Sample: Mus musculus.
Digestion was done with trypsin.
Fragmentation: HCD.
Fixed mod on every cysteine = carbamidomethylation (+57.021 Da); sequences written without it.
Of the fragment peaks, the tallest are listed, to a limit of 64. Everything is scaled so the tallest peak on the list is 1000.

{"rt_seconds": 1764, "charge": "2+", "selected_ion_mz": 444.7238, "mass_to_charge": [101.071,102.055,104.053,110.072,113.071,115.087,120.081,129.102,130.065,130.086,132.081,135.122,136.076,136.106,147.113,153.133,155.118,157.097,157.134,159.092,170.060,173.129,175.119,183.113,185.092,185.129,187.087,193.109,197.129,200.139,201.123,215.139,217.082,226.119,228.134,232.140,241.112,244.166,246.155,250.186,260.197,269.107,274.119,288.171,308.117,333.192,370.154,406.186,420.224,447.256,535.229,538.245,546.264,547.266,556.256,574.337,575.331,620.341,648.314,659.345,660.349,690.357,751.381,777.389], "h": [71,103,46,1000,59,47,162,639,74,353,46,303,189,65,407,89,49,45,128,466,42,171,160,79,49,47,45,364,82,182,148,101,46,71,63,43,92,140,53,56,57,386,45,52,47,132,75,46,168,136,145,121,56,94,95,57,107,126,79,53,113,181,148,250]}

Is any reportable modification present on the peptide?
No modification to report.

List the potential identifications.
1. HMTVSWK: 99%

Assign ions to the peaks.
y1: 147.11
y2: 333.19
y3: 420.22
y5: 620.34
y6: 751.38
b2: 269.11
b3: 370.15
b5: 556.26
y1-H2O: 129.10
y1-NH3: 130.09
b5-H2O: 538.25
a2: 241.11
immonium M: 104.05
immonium H: 110.07
immonium W: 159.09

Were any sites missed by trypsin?
Count: 0.

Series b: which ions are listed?
b2, b3 and b5.

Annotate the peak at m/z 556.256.
The ion observed at m/z 556.256 is b5. It represents the first 5 residues (HMTVS), charge 1+.